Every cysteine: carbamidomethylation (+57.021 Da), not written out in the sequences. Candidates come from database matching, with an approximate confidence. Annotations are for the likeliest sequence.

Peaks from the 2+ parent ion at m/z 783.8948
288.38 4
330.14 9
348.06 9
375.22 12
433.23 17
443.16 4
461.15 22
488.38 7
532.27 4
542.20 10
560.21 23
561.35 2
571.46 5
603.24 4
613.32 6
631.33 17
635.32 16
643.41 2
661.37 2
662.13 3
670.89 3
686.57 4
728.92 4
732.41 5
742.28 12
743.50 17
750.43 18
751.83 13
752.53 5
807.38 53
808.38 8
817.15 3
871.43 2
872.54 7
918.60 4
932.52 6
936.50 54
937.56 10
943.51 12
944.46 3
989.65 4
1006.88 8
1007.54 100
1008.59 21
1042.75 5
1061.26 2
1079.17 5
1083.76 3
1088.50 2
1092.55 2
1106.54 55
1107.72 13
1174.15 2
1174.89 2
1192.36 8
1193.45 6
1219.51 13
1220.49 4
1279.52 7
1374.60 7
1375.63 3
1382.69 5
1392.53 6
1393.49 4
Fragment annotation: {"288.38": "y2", "375.22": "y3", "488.38": "y4", "635.32": "y5", "750.43": "y6", "807.38": "y7", "936.50": "y8", "1007.54": "y9", "1106.54": "y10", "1219.51": "y11", "1382.69": "y12", "348.06": "b3", "461.15": "b4", "560.21": "b5", "631.33": "b6", "932.52": "b9", "1192.36": "b11", "1279.52": "b12", "1392.53": "b13", "1088.50": "y10-H2O", "330.14": "b3-H2O", "443.16": "b4-H2O", "542.20": "b5-H2O", "613.32": "b6-H2O", "742.28": "b7-H2O", "1374.60": "b13-H2O", "433.23": "a4", "532.27": "a5", "603.24": "a6", "561.35": "b5 13C", "808.38": "y7 13C", "937.56": "y8 13C", "1008.59": "y9 13C", "1107.72": "y10 13C", "1193.45": "b11 13C", "1220.49": "y11 13C", "1375.63": "b13-H2O 13C", "1393.49": "b13 13C"}
Rank 1: PSYIVAEGDM[Oxidation]LSIR (very high)
PTMs: oxidation on M10
Elemental formula: C68H111N17O23S
Calculated mass: 1565.7759 Da
Explained intensity: 82%
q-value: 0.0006

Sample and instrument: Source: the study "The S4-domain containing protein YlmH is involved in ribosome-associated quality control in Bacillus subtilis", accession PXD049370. The material is from Bacillus subtilis subsp. subtilis str. 168. The sample: strain: 168; material: cells; medium: LB; extract: anti-FLAG affinity pull-down, in-gel tryptic digest. Proteolysis was carried out with trypsin. The data come from Q Exactive Plus. Low-resolution MS/MS; allow 0.5 m/z on fragment masses.